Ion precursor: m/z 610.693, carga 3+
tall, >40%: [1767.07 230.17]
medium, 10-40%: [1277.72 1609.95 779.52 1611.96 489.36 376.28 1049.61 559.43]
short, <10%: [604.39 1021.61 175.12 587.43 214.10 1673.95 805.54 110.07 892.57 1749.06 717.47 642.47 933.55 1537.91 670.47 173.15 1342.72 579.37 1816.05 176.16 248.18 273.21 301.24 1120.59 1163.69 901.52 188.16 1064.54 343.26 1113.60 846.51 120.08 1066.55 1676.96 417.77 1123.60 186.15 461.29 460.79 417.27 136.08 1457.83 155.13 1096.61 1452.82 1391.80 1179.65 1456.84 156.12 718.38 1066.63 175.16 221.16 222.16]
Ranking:
- (tmt)-K(tmt)M(ox)YSEIDIK(tmt): 0.99
PTMs: a TMT 6/10/11-plex tag on the N-terminus, a TMT 6/10/11-plex tag on K1, oxidation on M2 and a TMT 6/10/11-plex tag on K9; Chemical formula: C74[13C]12H143N14[15N]3O23S; Calculated mass: 1829.0577 Da; Backbone bonds with an ion: 8 of 8; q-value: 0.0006; Protein: 116 kDa U5 small nuclear ribonucleoprotein component (EFTUD2, Q15029); Protein positions: 646-654; Species: Homo sapiens; Observed mass: 1829.057 Da
Interpreted peaks:
  376.28 y1
  489.36 y2
  604.39 y3
  717.47 y4
  846.51 y5
  933.55 y6
  1096.61 y7
  587.43 b1
  1113.60 b5
  1179.65 y8-CH4SO
  670.47 b2-CH4SO
  1049.61 b5-CH4SO
  1277.72 b7-CH4SO
  559.43 a1
  136.08 imm. Y
  230.17 cleaved tag

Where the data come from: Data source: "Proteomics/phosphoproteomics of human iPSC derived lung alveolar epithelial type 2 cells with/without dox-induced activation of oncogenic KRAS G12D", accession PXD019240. Taxonomy: Homo sapiens. The sample: strain: iPSC line with NKX2-1 GFP and SFTPC tdTomato reporters; material: iPSC-derived alveolar epithelial type 2 cells; genotype: doxycycline-inducible KRAS G12D in AAVS1; extract: whole proteome; tmt mix: doxycycline vs vehicle. Protein digestion was performed with trypsin. Spectrometer: Q Exactive HF-X. Fragments with a clear isotope pattern were recalculated as singly charged ions.